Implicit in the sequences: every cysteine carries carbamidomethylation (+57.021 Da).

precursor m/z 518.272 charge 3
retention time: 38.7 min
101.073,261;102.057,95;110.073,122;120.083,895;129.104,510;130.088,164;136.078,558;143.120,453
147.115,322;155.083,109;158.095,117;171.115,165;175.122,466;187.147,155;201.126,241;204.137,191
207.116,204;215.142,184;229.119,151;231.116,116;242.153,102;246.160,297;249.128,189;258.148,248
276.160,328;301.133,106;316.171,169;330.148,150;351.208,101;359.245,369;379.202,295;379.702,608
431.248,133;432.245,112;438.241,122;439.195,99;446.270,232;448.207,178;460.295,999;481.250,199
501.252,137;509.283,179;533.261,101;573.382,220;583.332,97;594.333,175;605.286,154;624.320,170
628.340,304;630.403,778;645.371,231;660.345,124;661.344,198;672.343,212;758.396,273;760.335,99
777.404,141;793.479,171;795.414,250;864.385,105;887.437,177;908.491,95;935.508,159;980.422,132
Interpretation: DKYHDTYGLTIAR
Assignment confidence: 0.98
Mods: none; Cleavages seen: 8 of 12; Protein: Aspartate carbamoyltransferase (pyrB, A0A1D2LD53); Taxon: Brochothrix thermosphacta; Stretches of unproven order: D1-D5
Interpreted peaks:
110.073  imm H
136.078  imm Y
158.095  y1-NH3
175.122  y1
246.160  y2
330.148  b5++
359.245  y3
379.202  a3
460.295  y4
573.382  y5
630.403  y6
760.335  b6
980.422  b8
Likely interfering peptide: ITHEISNLQAGIEK [z=3] - y1 147.115, b2 215.142, y2 276.160, y4 446.270, b4 481.250, b5 594.333, y6 645.371, b7 795.414, b8 908.491

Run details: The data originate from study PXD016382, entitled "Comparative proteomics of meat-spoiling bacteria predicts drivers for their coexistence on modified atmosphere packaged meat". Experimental condition: material: bacterial cells; medium: meat simulation medium; time: exponential growth phase. Digestion protease: trypsin. Mass spectrometer: Q Exactive HF-X. Fragmentation method: HCD.